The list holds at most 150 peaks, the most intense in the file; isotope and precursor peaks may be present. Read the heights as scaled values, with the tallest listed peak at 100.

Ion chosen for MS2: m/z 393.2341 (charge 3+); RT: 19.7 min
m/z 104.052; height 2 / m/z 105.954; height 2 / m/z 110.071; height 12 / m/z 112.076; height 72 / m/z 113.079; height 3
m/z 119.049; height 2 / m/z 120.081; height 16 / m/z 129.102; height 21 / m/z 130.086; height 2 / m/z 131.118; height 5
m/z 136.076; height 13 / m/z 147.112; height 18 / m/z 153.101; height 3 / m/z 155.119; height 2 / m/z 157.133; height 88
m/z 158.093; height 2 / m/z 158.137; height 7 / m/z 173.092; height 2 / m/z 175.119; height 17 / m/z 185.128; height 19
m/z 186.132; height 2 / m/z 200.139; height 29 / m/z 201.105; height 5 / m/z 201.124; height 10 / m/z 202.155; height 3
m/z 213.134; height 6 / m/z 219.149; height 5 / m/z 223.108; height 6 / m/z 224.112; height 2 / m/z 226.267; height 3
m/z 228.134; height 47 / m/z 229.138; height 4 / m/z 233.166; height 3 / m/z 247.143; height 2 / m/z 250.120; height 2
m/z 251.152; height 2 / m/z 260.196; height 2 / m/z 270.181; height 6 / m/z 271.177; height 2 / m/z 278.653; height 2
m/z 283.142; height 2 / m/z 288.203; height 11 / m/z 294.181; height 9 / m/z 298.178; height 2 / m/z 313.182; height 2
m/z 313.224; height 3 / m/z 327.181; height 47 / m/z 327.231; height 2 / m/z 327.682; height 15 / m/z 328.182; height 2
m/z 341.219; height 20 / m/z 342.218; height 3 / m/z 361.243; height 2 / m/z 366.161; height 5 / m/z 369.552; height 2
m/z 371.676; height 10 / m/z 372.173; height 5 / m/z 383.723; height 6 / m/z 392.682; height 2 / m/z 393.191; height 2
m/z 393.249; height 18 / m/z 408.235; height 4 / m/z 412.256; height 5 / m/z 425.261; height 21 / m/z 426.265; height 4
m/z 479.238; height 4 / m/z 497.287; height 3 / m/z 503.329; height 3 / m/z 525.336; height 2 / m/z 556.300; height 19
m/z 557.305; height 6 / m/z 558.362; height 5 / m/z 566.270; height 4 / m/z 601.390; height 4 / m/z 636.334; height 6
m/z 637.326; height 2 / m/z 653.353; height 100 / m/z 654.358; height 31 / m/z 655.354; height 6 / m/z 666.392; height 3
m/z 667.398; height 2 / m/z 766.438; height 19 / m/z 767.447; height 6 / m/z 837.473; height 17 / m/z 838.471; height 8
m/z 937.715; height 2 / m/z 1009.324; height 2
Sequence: ALK[Formyl]ALPMHIR
Confidence: probable
Calculated monoisotopic mass: 1176.6801 Da
Precursor error: +0.3 ppm
Intensity explained: 67%
Bond coverage: 9 of 9
Protein's organism: Bos taurus
Order not fixed by the main ion series: none
Fragment assignments: 104.052 imm(M); 110.071 imm(H); 157.133 a2; 158.093 y1-NH3; 158.137 a2 13C; 175.119 y1; 185.128 b2; 186.132 b2 13C; 200.139 int. K[Formyl]A-CO; 213.134 y3^2; 228.134 int. K[Formyl]A; 229.138 int. K[Formyl]A 13C; 251.152 int. HI; 270.181 int. LK[Formyl]; 271.177 y2-NH3; 278.653 y4^2; 288.203 y2; 313.224 a3; 327.181 y5^2; 327.682 y5^2 13C; 328.182 y5^2 13C2; 341.219 b3; 366.161 int. PMH; 369.552 y9^3; 383.723 y6^2; 408.235 y3-NH3; 412.256 b4; 425.261 y3; 426.265 y3 13C; 497.287 y8^2; 525.336 b5; 556.300 y4; 557.305 y4 13C; 636.334 y5-NH3; 653.353 y5; 654.358 y5 13C; 766.438 y6; 767.447 y6 13C; 837.473 y7; 838.471 y7 13C

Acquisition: The sample originates from Homo sapiens. Experimental condition: material: ancient tooth. enzyme=trypsin. These spectra were measured on Orbitrap Exploris 480.